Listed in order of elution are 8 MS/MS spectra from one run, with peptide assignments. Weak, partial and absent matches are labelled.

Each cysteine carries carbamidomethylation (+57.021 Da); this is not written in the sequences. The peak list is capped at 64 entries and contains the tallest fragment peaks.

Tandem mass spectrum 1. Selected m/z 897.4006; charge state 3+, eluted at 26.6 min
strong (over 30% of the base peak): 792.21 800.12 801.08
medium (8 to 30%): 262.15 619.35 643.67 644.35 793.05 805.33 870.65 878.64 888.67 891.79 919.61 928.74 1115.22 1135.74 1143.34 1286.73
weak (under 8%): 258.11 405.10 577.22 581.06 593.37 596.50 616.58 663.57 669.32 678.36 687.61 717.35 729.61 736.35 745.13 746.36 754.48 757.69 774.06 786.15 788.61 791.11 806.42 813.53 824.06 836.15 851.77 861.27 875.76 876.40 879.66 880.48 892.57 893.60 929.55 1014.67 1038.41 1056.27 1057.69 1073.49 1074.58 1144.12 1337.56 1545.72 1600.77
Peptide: AGEM(ox)GGGSGNTGVPGASPAAEGN(deam)KNQDSR [35%]; or AGEM(ox)GGGSGNTGVPGASPAAEGNKNQDSR isolated at M+1 [30%]; or AGEM(ox)GGGSGNTGVPGASPAAEGNKN(deam)QDSR [10%]; or other [25%]
Assignments (first sequence):
b3	258.11
y2	262.15
b4	405.10
y5	619.35
y12²⁺	644.35
y16-NH3²⁺	792.21
y16²⁺	800.12
y18²⁺	878.64
precursor-H2O³⁺	891.79
y8	919.61
y19²⁺	928.74
y21²⁺	1014.67
b13-H2O	1073.49
y24²⁺	1115.22
y25²⁺	1143.34

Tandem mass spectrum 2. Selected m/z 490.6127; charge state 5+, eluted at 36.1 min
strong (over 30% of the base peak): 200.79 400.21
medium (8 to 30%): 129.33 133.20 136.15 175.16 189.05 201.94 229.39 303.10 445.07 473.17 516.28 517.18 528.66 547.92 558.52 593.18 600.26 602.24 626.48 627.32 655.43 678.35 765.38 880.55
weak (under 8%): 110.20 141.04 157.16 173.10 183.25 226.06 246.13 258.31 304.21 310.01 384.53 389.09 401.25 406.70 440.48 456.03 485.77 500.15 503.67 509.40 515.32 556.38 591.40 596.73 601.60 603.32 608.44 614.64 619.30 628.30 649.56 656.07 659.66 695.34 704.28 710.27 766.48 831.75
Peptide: DICPSAMGYHNQ(deam)GHDSYDPKR [45%]; or DICPSAMGYHN(deam)QGHDSYDPKR [45%]
Assignments (first sequence):
imm H	110.20
imm Y	136.15
y1	175.16
y3²⁺	200.79
y2	303.10
b3	389.09
y3	400.21
y3 13C	401.25
y4	515.32
y10²⁺	602.24
y16³⁺	626.48
y17³⁺	655.43
y5	678.35
y6	765.38
y6 13C	766.48
y7	880.55

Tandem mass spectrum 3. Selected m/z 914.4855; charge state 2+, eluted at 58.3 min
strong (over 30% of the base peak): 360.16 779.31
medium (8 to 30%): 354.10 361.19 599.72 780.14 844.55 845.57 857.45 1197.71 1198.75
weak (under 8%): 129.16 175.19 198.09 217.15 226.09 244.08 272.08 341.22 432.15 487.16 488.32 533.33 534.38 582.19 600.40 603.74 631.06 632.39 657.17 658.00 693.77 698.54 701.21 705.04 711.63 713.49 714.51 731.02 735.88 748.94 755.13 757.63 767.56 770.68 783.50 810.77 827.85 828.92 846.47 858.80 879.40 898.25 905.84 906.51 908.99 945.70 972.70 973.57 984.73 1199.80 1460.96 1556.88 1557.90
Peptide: N(deam)GVPFDPQKPTITSGIR [30%]; or NGVPFDPQ(deam)KPTITSGIR [10%]; or other [60%]
Assignments (first sequence):
y1	175.19
a3	244.08
b3	272.08
a4	341.22
y4	432.15
y5	533.33
y11²⁺	599.72
y14²⁺	779.31
y8	844.55
y8 13C	845.57
y16²⁺	857.45
y9	972.70
y9 13C	973.57
y11	1197.71
y14	1556.88

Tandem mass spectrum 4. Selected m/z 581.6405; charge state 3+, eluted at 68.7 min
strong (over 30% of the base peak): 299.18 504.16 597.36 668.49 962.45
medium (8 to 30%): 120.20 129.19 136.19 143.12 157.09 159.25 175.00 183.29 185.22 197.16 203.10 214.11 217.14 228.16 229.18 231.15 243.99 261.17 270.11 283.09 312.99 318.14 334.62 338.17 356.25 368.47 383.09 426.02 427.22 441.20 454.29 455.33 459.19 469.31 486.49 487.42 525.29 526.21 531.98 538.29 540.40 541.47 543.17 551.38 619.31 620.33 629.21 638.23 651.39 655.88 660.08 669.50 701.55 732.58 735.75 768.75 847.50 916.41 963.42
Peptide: KNIIQALN(deam)DLDWGNK [99%]
Assignments:
imm W	159.25
y2	261.17
b5²⁺	299.18
y3	318.14
b3	356.25
b4	469.31
y4	504.16
y9²⁺	538.29
b5	597.36
y5	619.31
b6-NH3	651.39
b6	668.49
b6 13C	669.50
y6	732.58
y7	847.50
y8	962.45
y8 13C	963.42

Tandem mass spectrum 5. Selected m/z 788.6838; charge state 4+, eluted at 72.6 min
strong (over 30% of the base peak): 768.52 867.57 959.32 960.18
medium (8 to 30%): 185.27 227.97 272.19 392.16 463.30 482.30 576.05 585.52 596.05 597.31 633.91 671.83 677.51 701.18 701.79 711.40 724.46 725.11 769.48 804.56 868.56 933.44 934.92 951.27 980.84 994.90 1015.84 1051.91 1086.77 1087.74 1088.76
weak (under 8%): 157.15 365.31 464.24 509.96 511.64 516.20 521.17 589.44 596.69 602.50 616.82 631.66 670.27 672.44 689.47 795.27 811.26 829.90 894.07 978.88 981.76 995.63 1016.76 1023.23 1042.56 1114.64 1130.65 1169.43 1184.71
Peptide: AASGTKPN(deam)ALQQPLKPSPELAAIVGDNPLPR [40%]; or AASGTKPNALQ(deam)QPLKPSPELAAIVGDNPLPR [20%]; or AASGTKPNALQQ(deam)PLKPSPELAAIVGDNPLPR [15%]; or other [25%]
Assignments (first sequence):
y1-H2O	157.15
y2	272.19
y4	482.30
b6	516.20
b20³⁺	677.51
b21³⁺	701.18
y6	711.40
b22³⁺	725.11
y7	768.52
y7 13C	769.48
y8	867.57
y8 13C	868.56
b19²⁺	959.32
b20²⁺	1015.84
b22²⁺	1086.77

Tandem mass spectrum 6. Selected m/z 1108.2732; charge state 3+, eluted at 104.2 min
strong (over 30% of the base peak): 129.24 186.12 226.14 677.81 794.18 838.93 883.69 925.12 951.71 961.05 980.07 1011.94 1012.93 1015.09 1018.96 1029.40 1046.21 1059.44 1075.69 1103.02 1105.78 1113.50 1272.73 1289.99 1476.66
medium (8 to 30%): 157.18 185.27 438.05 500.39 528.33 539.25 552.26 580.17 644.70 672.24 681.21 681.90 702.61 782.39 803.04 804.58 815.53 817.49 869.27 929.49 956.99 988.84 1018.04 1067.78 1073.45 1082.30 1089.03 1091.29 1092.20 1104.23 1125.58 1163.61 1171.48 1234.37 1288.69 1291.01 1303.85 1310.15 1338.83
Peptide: none found

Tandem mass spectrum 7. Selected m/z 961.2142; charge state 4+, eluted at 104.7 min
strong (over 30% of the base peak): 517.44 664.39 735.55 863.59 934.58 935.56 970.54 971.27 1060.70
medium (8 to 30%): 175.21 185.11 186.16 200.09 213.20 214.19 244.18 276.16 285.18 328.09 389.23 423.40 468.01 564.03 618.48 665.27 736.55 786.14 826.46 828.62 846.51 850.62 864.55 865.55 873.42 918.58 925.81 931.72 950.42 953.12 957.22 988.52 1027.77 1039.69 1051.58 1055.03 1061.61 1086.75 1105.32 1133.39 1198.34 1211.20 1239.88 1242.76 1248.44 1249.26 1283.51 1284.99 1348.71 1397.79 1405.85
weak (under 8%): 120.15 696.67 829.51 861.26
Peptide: LVDTMIKDGLWDAFN(deam)GYHMGQTAENVAQAFQLTR [75%]; or other [25%]
Assignments:
imm F	120.15
y1	175.21
a2	185.11
b2	213.20
y2	276.16
b3	328.09
y3	389.23
y8²⁺	468.01
y4	517.44
y5	664.39
y5 13C	665.27
y6	735.55
y6 13C	736.55
y7-NH3	846.51
b15²⁺	861.26
y7	863.59
y7 13C	864.55
y8	934.58
y8 13C	935.56
b17²⁺	971.27
b18²⁺	1039.69
b10	1086.75
b19²⁺	1105.32
b22²⁺	1248.44
b23²⁺	1283.51

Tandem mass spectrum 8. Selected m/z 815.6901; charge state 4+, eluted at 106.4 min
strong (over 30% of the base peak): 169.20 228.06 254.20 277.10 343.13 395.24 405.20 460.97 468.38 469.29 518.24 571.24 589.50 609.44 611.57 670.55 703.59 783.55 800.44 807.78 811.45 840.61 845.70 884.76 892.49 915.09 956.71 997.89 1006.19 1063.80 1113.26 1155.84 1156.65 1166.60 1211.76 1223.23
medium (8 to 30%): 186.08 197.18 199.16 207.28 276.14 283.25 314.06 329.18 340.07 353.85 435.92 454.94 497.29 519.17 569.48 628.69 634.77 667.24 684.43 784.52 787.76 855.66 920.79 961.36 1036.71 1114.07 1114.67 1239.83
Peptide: unknown

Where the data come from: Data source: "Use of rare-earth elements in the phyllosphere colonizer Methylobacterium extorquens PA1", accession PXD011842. The sample was prepared from Methylorubrum extorquens PA1. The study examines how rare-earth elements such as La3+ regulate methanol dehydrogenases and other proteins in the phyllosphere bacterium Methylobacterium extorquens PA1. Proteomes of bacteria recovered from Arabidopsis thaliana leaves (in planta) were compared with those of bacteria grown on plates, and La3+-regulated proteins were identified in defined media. Sample details: strain: PA1; material: bacterial cells. The digesting enzyme was trypsin. Instrument: Orbitrap Fusion (fragmentation by HCD). The fragment scans are low resolution (about ±0.5 m/z).